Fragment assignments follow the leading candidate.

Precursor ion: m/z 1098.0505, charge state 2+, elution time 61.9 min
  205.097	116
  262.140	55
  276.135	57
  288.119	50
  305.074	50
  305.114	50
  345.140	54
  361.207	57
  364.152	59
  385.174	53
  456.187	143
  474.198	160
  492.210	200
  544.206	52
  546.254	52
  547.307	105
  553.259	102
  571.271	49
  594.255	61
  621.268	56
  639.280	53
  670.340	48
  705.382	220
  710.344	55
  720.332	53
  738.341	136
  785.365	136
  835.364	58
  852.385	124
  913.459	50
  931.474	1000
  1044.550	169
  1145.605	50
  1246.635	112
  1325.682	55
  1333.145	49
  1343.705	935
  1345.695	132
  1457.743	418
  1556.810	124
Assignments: {"262.140": "y2 +DK", "361.207": "y3 +V", "547.307": "y5 +SV", "705.382": "y7 +GT", "931.474": "y9 +PE", "1044.550": "y10 +L", "1145.605": "y11 +T", "1246.635": "y12 +T", "1343.705": "y13 +P", "1457.743": "y14 +N", "1556.810": "y15 +V", "205.097": "b2 +FG", "276.135": "b3 +A", "492.210": "b5 +TD", "639.280": "b6 +F", "738.341": "b7 +V", "852.385": "b8 +N", "913.459": "y9-H2O", "1325.682": "y13-H2O", "474.198": "b5-H2O", "621.268": "b6-H2O", "720.332": "b7-H2O", "835.364": "b8-NH3", "288.119": "int(ATD)", "345.140": "int(GATD)", "364.152": "int(TDF)", "385.174": "int(PEGT)", "571.271": "int(PEGTSV)"}
Putative peptide: FGATDFVNPTTLPEGTSVVDK
Posterior probability: 99%
Other candidates: none
Elemental formula: C98H151N23O34
Theoretical neutral mass: 2194.0794 Da
Matched intensity: 83%
Cleavages seen: 14 of 20
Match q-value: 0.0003
Order not shown by the fragments: F1-G2, T4-D5, P13-E14, G15-T16, S17-V18, D20-K21

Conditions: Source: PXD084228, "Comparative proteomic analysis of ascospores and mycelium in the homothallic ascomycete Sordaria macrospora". Sample from Sordaria macrospora. Recorded for this sample: genotype: wild type; medium: SWG medium. Cleavage enzyme: trypsin. Acquisition details: instrument Q Exactive HF, fragmentation HCD.